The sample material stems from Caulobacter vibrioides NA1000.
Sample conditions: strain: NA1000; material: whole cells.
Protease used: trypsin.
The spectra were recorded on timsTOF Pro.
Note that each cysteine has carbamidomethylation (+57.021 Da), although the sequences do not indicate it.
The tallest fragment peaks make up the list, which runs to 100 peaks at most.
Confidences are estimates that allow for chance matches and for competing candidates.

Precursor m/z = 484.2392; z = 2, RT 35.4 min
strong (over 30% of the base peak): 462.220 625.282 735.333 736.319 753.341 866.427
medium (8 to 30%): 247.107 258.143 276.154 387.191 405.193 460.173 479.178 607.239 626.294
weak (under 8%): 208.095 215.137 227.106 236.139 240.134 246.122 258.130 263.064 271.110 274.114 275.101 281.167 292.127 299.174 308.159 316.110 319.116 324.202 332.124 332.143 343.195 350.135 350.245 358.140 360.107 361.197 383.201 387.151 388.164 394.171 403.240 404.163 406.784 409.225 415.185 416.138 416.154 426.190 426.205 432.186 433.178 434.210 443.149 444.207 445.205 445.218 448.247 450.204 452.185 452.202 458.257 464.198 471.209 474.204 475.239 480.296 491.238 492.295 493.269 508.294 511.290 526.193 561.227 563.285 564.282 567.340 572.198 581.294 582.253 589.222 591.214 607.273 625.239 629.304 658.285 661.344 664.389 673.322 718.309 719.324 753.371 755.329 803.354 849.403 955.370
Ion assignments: y2 at 276.154; y3 at 405.193; y4 at 462.220; y5 at 625.282; y6 at 753.341; y7 at 866.427; b2 at 215.137; b3 at 343.195; b5 at 563.285; y2-H2O at 258.143; y3-H2O at 387.191; y3-NH3 at 388.164; y4-H2O at 444.207; y5-H2O at 607.273; y6-H2O at 735.333; y6-NH3 at 736.319; y7-NH3 at 849.403; b7-H2O at 803.354; precursor-H2O(2+) at 475.239; QY internal at 292.127; YGE-H2O internal at 332.124; YGE internal at 350.135; YGEE internal at 479.178
Ranking:
  TLQYGEEK (confidence 99%)
Modified residues: none
Molecular formula: C42H66N10O16
Theoretical neutral mass: 966.4658 Da
Cleavages seen: 6 of 7
Source protein: Large ribosomal subunit protein bL25 (rplY, B8GZU9)
Protein positions: 64-71
Taxon: Caulobacter vibrioides
Termini: one end was not made by the enzyme
Stretches of unproven order: E7-K8